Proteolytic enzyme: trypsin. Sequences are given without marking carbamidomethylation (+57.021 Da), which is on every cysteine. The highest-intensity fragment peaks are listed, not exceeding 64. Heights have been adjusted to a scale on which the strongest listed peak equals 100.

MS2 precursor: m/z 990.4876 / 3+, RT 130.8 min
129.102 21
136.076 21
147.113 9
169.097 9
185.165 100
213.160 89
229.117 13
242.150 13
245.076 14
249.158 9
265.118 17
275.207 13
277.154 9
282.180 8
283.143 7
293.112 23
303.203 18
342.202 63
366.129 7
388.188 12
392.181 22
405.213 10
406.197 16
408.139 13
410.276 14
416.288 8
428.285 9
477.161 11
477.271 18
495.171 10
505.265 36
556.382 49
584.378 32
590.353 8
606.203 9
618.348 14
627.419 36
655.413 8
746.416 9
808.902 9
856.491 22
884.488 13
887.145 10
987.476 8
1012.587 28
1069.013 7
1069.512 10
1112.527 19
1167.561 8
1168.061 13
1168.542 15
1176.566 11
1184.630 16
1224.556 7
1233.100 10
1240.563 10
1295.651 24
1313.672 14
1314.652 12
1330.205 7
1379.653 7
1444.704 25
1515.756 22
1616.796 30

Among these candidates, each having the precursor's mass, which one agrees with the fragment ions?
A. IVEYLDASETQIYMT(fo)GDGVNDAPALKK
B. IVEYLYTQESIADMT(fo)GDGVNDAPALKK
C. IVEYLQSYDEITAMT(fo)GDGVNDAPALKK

IVEYLQSYDEITAMT(fo)GDGVNDAPALKK, labeled C. Number of matched b and y ions: 16 for A, 16 for B and 23 for C.

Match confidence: 90%
Assignments:
  129.102 y1-H2O
  136.076 imm Y
  147.113 y1
  169.097 internal AP
  185.165 a2
  213.160 b2
  229.117 internal VE
  242.150 internal LQ
  245.076 internal DE
  249.158 internal YL-CO
  265.118 internal EY-CO
  275.207 y2
  277.154 internal YL
  282.180 internal PAL
  293.112 internal EY
  342.202 b3
  366.129 internal SYD
  388.188 internal EYL-H2O
  392.181 internal VEY
  405.213 internal YLQ
  406.197 internal EYL
  408.139 internal YDE
  410.276 internal PALK
  477.271 a4
  495.171 internal SYDE
  505.265 b4
  556.382 y5
  590.353 a5
  618.348 b5
  627.419 y6
  746.416 b6
  808.902 y16++
  856.491 y8
  987.476 y19++
  1012.587 y10
  1069.013 y20++
  1069.512 y20++ isotope
  1112.527 y21++
  1167.561 y22-H2O++
  1168.061 y22-NH3++
  1176.566 y22++
  1184.630 y12
  1233.100 y23++
  1240.563 b10
  1295.651 y13-H2O
  1313.672 y13
  1444.704 y14
  1515.756 y15
  1616.796 y16